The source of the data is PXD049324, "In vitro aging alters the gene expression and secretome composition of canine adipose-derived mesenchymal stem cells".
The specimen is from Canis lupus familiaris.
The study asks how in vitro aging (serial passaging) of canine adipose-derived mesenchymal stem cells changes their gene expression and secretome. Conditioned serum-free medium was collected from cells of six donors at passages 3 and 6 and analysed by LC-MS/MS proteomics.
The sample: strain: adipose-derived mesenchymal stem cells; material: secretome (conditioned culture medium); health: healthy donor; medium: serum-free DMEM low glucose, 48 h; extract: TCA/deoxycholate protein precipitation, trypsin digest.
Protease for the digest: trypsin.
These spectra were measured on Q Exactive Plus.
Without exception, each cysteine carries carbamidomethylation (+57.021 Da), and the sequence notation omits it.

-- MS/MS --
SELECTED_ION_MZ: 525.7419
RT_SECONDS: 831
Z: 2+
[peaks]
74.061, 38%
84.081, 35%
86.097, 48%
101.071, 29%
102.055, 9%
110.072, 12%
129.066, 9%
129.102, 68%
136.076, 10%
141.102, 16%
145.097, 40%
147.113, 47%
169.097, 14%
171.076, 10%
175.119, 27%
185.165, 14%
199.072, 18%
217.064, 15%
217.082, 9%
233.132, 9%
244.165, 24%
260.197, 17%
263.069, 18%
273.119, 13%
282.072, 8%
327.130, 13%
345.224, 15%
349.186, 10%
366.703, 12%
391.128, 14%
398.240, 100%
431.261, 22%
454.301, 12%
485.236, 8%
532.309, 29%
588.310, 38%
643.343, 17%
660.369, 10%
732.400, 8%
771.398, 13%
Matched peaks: {"y1": 147.113, "y2": 260.197, "y4": 431.261, "y5": 532.309, "y6": 660.369, "b2": 263.069, "b3": 391.128, "y1-18": 129.102, "y6-17": 643.343, "y7-17": 771.398, "b2-64": 199.072, "b3-64": 327.130, "internal TGN": 273.119, "immonium T": 74.061, "immonium K-17": 84.081, "immonium L/I": 86.097, "immonium Q": 101.071}
Peptide matches:
1. M[Oxidation]DQQTGNLK: 90%
Theoretical neutral mass: 1049.4812 Da | Precursor error: -11.3 ppm | Intensity explained: 51% | Specificity: one end was not made by the enzyme | Order taken from the database: M1-D2, G6-N7